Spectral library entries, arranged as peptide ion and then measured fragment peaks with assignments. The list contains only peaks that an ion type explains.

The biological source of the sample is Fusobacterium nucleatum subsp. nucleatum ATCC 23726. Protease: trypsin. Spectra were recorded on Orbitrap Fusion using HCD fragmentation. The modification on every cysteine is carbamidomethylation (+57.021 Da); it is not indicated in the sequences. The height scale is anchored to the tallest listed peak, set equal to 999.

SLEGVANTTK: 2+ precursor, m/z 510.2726
[
{173.129, 999} (a(2)+)
{819.426, 285} (y(8)+)
{201.124, 255} (b(2)+)
{690.383, 240} (y(7)+)
{534.293, 172} (y(5)+)
{801.413, 99} (y(8)-H2O+)
{463.254, 90} (y(4)+)
{349.211, 69} (y(3)+)
{248.161, 50} (y(2)+)
{129.102, 47} (y(1)-H2O+)
{147.113, 42} (y(1)+)
{446.228, 37} (y(4)-NH3+)
{633.359, 35} (y(6)+)
{102.055, 26} (imm E)
{215.140, 25} (int(LE-CO))
{517.266, 25} (y(5)-NH3+)
{187.071, 23} (int(EG))
{516.286, 21} (y(5)-H2O+)
{673.365, 18} (y(7)-NH3+)
{243.136, 17} (int(LE))
{130.087, 17} (y(1)-NH3+)
{186.090, 16} (int(AN))
{445.245, 16} (y(4)-H2O+)
{330.167, 15} (b(3)+)
{387.185, 15} (b(4)+)
{169.062, 14} (int(EG-H2O))
{269.127, 13} (int(ANT-H2O))
{230.150, 12} (y(2)-H2O+)
{287.138, 12} (int(ANT))
{216.097, 12} (int(NT))
{369.181, 11} (b(4)-H2O+)
{331.196, 11} (y(3)-H2O+)
{157.098, 10} (int(GV))
{672.373, 10} (y(7)-H2O+)
]
Certainty: 0.99

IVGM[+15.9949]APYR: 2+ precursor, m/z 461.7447
[
{646.331, 999} (y(6)-CH4SO+)
{185.165, 640} (a(2)+)
{710.330, 462} (y(6)+)
{745.397, 280} (y(7)-CH4SO+)
{506.274, 198} (y(4)+)
{435.234, 150} (y(3)+)
{418.212, 144} (y(3)-NH3+)
{175.119, 139} (y(1)+)
{809.396, 138} (y(7)+)
{213.160, 123} (b(2)+)
{136.076, 51} (imm Y)
{270.182, 42} (b(3)+)
{489.245, 40} (y(4)-NH3+)
{653.309, 35} (y(5)+)
{158.092, 31} (y(1)-NH3+)
{417.225, 28} (y(3)-H2O+)
{321.153, 28} (y(2)-NH3+)
]
Certainty: 0.99

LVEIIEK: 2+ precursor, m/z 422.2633
[
{185.165, 999} (a(2)+)
{258.147, 477} (y(2)-H2O+)
{276.158, 475} (y(2)+)
{147.113, 407} (y(1)+)
{129.102, 397} (y(1)-H2O+)
{389.243, 357} (y(3)+)
{631.375, 299} (y(5)+)
{342.205, 228} (b(3)+)
{130.086, 195} (y(1)-NH3+)
{213.161, 191} (b(2)+)
{730.448, 177} (y(6)+)
{613.371, 127} (y(5)-H2O+)
{356.222, 120} (int(EII))
{502.328, 109} (y(4)+)
{102.055, 57} (imm E)
{455.294, 52} (b(4)+)
{338.209, 50} (int(EII-H2O))
{485.264, 36} (int(EIIE))
]
Certainty: 0.99

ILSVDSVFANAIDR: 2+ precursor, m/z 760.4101
[
{806.419, 999} (y(7)+)
{1293.642, 966} (y(12)+)
{199.181, 865} (a(2)+)
{1107.545, 827} (y(10)+)
{992.520, 679} (y(9)+)
{227.177, 559} (b(2)+)
{175.119, 457} (y(1)+)
{296.198, 420} (b(3)-H2O+)
{659.352, 394} (y(6)+)
{905.489, 285} (y(8)+)
{314.210, 255} (b(3)+)
{1206.611, 224} (y(11)+)
{588.313, 218} (y(5)+)
{159.114, 208} (int(SV-CO))
{302.138, 180} (int(SVD))
{187.108, 160} (int(SV))
{201.124, 144} (int(LS))
{284.126, 104} (int(SVD-H2O))
{415.217, 96} (int(LSVD))
{474.268, 93} (y(4)+)
{290.149, 71} (y(2)+)
{1407.740, 71} (y(13)+ isotope)
{395.266, 62} (b(4)-H2O+)
{1089.523, 56} (y(10)-H2O+)
{389.167, 54} (int(SVDS))
{273.120, 48} (y(2)-NH3+)
{173.128, 46} (int(LS-CO))
{789.398, 44} (y(7)-NH3+)
{642.318, 43} (y(6)-NH3+)
{1406.739, 43} (y(13)+)
{183.114, 42} (int(LS-H2O))
{169.097, 41} (int(SV-H2O))
{158.092, 33} (y(1)-NH3+)
]
Certainty: 0.99